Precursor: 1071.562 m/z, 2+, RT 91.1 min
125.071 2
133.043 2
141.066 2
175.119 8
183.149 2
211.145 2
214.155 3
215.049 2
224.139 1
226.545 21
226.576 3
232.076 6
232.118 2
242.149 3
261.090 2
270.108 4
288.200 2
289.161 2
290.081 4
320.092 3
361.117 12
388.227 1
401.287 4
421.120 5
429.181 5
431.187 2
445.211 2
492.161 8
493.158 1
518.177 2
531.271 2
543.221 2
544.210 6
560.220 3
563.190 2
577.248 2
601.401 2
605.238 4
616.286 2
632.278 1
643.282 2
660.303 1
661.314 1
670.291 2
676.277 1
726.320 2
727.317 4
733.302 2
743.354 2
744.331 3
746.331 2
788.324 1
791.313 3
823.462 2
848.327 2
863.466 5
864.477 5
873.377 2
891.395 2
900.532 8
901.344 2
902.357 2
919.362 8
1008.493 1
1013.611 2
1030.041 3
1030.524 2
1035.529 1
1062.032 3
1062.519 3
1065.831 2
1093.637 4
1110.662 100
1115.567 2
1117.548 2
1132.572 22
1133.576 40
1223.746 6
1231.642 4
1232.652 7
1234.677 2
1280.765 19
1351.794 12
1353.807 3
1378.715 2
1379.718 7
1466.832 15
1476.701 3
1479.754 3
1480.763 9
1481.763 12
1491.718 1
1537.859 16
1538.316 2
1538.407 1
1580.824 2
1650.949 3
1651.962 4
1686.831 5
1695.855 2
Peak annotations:
  133.043 immonium C(cam)
  175.119 y(1)
  183.149 internal IP-28
  211.145 internal IP
  232.076 b(2)
  242.149 internal AGI
  261.090 internal EM
  288.200 y(2)
  290.081 internal C(+57.02)E
  361.117 b(3)
  401.287 y(3)
  421.120 internal C(+57.02)EM
  445.211 internal EMLA
  492.161 b(4)
  577.248 a(5)
  601.401 y(5)
  605.238 b(5)
  676.277 b(6)
  791.313 b(7)
  900.532 y(8)
  901.344 b(9)-18
  919.362 b(9)
  1013.611 y(9)
  1093.637 y(10)-17
  1110.662 y(10)
  1223.746 y(11)
  1280.765 y(12)
  1351.794 y(13)
  1466.832 y(14)
  1537.859 y(15)
  1650.949 y(16)
  1651.962 y(16) iso1
Plausible peptides:
#1 AC(+57.02)EMLADAGIPLGNQTVLLR (0.90)
Theoretical neutral mass: 2141.0973 Da
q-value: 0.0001
Source protein: L-lysine 2,3-aminomutase (Ferpe_0541, H9UAY6)
Location: 246-265
Protein's organism: Fervidobacterium pennivorans
Residues whose order the peaks leave open: A1-C2, G13-Q15, T16-V17

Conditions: The analysed material came from Fervidobacterium pennivorans DSM 9078. Sample details: strain: DSM 9078; genome: CP003260. The digest was prepared with trypsin. The instrument was Orbitrap Exploris 480.